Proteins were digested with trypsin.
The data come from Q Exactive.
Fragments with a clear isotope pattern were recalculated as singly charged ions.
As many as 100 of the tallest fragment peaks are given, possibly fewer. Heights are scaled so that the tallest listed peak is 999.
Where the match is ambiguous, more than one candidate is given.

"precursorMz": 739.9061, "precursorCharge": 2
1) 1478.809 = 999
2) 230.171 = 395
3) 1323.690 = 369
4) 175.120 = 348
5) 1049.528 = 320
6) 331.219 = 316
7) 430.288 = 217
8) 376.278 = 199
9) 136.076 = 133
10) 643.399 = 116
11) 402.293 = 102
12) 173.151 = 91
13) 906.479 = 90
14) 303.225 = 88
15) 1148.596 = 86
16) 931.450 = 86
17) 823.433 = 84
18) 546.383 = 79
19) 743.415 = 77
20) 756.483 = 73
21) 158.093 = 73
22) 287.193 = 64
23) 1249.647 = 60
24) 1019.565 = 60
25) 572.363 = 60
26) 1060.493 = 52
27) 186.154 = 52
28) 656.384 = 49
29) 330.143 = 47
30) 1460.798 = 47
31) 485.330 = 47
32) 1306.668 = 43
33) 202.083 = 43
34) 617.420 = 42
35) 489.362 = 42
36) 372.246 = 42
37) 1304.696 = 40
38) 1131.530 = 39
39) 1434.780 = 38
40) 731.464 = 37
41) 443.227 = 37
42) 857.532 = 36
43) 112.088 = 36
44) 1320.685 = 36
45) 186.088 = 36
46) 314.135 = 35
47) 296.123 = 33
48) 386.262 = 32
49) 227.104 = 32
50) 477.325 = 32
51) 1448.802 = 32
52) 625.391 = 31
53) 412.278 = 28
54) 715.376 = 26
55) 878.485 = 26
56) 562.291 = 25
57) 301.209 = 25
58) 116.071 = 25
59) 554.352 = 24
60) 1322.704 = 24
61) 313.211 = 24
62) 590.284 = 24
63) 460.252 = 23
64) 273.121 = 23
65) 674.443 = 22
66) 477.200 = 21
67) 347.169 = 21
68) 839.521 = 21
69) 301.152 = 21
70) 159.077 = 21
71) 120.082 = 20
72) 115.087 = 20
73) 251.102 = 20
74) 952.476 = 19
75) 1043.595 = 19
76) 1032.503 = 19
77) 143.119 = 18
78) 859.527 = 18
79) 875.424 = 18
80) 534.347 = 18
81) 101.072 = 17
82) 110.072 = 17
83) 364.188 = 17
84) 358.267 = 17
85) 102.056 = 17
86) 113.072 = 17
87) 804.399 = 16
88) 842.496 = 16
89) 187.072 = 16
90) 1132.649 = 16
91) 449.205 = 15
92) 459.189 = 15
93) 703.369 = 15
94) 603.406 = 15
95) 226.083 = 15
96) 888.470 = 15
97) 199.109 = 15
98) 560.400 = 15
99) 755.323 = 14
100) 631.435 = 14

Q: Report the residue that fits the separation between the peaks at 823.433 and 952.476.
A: The gap comes to 129.043. The residue that fits is glutamate (E), residue mass 129.043.

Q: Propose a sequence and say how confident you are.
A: (tmt)-TVPESYLLGDR, probability 99%

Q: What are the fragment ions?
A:
m/z 175.120: y1
m/z 347.169: y3
m/z 460.252: y4
m/z 823.433: y7
m/z 952.476: y8
m/z 1049.528: y9
m/z 1148.596: y10
m/z 331.219: b1
m/z 430.288: b2
m/z 656.384: b4
m/z 743.415: b5
m/z 906.479: b6
m/z 1019.565: b7
m/z 1132.649: b8
m/z 1304.696: b10
m/z 158.093: y1-NH3
m/z 273.121: y2-NH3
m/z 330.143: y3-NH3
m/z 443.227: y4-NH3
m/z 1032.503: y9-NH3
m/z 412.278: b2-H2O
m/z 888.470: b6-H2O
m/z 303.225: a1
m/z 402.293: a2
m/z 878.485: a6
m/z 1478.809: precursor
m/z 296.123: internal PES-H2O
m/z 314.135: internal PES
m/z 364.188: internal SYL
m/z 477.200: internal PESY
m/z 590.284: internal PESYL
m/z 703.369: internal PESYLL
m/z 102.056: immonium E
m/z 112.088: immonium R-NH3
m/z 136.076: immonium Y
m/z 230.171: intact tag